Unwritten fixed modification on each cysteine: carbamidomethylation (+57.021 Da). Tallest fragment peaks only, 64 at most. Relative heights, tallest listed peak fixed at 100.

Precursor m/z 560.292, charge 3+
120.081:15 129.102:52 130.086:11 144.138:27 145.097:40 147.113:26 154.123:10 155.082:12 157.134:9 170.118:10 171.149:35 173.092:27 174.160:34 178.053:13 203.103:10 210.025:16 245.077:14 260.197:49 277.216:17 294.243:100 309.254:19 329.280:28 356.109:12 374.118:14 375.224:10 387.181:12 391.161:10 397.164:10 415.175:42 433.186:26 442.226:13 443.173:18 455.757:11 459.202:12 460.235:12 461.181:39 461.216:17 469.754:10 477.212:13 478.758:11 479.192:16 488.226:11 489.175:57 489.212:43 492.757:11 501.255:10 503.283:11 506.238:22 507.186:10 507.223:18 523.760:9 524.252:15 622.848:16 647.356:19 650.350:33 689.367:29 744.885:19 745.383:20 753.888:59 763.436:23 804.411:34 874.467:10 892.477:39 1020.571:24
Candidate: ATEDELKELFQDLK 99%
Modified residues: none
Formula: C74H119N17O27
Monoisotopic mass: 1677.8461 Da
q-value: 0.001
Protein's organism: Candida albicans
Stretches of unproven order: D4-L6
Matched peaks: [(120.081, "imm F"), (129.102, "y1-18"), (130.086, "y1-17"), (145.097, "a2"), (147.113, "y1"), (155.082, "b2-18"), (173.092, "b2"), (260.197, "y2"), (356.109, "int. EDE-18"), (374.118, "int. EDE"), (375.224, "y3"), (391.161, "int. FQD"), (503.283, "y4"), (622.848, "y10-18^2"), (650.350, "y5"), (689.367, "y11^2"), (744.885, "y12-18^2"), (745.383, "y12-18^2 M+1"), (753.888, "y12^2"), (763.436, "y6"), (804.411, "y13^2"), (874.467, "y7-18"), (892.477, "y7"), (1020.571, "y8")]

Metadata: The sample comes from Candida albicans. Proteomic identification of proteins carried by extracellular vesicles isolated from 48-h biofilms of Candida albicans, used to study the vesicles' roles in caspofungin tolerance, biofilm detachment and proteolytic activity. The deposited run covers vesicles from strain SC5314. Biofilm EVs (20 µg protein) lysed in SDS with sonication, TCA precipitated, SP3 bead cleanup, DTT/IAA, Trypsin/Lys-C digestion; nanoLC (PepMap C18) coupled to Q Exactive, data-dependent MS/MS, Mascot search against Swiss-Prot Fungi. Sample conditions: strain: SC5314; material: biofilm-derived extracellular vesicles; medium: RPMI 1640 with HEPES; time: 48 h biofilm growth. Protease: trypsin. Recorded on Q Exactive HF.